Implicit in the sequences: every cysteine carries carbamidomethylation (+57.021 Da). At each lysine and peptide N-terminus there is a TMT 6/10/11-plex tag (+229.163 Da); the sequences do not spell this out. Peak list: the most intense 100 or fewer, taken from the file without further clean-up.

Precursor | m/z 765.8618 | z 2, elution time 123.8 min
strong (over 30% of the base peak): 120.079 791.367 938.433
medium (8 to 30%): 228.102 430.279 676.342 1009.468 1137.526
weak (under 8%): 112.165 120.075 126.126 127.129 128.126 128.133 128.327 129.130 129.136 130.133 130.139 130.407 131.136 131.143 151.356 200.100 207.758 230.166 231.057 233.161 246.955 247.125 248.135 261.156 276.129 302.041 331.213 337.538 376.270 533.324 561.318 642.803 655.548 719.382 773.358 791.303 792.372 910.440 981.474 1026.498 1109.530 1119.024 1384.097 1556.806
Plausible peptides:
1. TVMDDFAQFLD (prob. 0.99)
PTMs: only the fixed ones | Elemental formula: C66[13C]4H104N13[15N]O22S | Explained intensity: 89% | Cleavages seen: 9 of 10 | Protein: Albumin (Alb, P07724) | Residues: 570-580 | Observed mass: 1529.709 Da | Specificity: one end was not made by the enzyme | Residues whose order the peaks leave open: L10-D11
Ion assignments:
immonium F 120.079
reporter 126.126
reporter 127.129
reporter 128.126
reporter 128.133
reporter 129.130
reporter 129.136
reporter 130.133
reporter 130.139
reporter 131.136
reporter 131.143
int AQ 200.100
intact tag 230.166
int DD 231.057
int FL-28 233.161
y2 247.125
int QF-28 248.135
int FL 261.156
int QF 276.129
b1 331.213
b2 430.279
a3 533.324
b3 561.318
b4 676.342
b5-18 773.358
b5 791.367
b5 M+1 792.372
a6 910.440
b6 938.433
a7 981.474
b7 1009.468
a8 1109.530
b8 1137.526

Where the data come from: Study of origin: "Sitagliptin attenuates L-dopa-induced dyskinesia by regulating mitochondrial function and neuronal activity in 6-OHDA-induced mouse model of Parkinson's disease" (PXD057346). The sample derives from Mus musculus. The proteins had been digested by trypsin. Tandem mass spectra were obtained on Orbitrap Exploris 240 by means of HCD fragmentation.